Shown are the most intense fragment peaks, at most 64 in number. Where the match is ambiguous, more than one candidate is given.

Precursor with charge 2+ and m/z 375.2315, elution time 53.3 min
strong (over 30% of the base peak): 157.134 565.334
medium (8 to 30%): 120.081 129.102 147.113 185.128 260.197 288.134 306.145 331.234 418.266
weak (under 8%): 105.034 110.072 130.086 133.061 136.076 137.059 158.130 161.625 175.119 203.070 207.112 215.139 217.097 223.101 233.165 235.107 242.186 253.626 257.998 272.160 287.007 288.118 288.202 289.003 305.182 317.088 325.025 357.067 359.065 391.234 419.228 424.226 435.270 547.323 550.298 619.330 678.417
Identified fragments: a2 157.13, y5 565.33, F immonium 120.08, internal FSA-H2O 288.13, internal FSA 306.15, y1 147.11, b2 185.13, y4 418.27, y2 260.20, y1-H2O 129.10, y3 331.23, internal FS-H2O 217.10, a4 391.23, y1-NH3 130.09, y5-H2O 547.32, internal FS 235.11, b4 419.23, y6 678.42, y2-H2O 242.19, internal SAL 272.16, internal FS-CO 207.11
Proposed peptides:
1. AIFSALK, very strong, 99%
Elemental formula: C36H60N8O9
Theoretical neutral mass: 748.4483 Da
Error: +0.2 ppm
Cleavages seen: 6 of 6
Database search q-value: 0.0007
Source protein: Centrosomal protein of 57 kDa (Cep57, Q8CEE0)

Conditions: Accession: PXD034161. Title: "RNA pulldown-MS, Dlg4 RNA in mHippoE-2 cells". Organism: Mus musculus. Conditions of this sample: strain: mHippoE-2; material: hippocampal cell line lysate; extract: RNA pulldown, streptavidin-agarose, biotin elution. The digestion used trypsin. Measured on Q Exactive HF.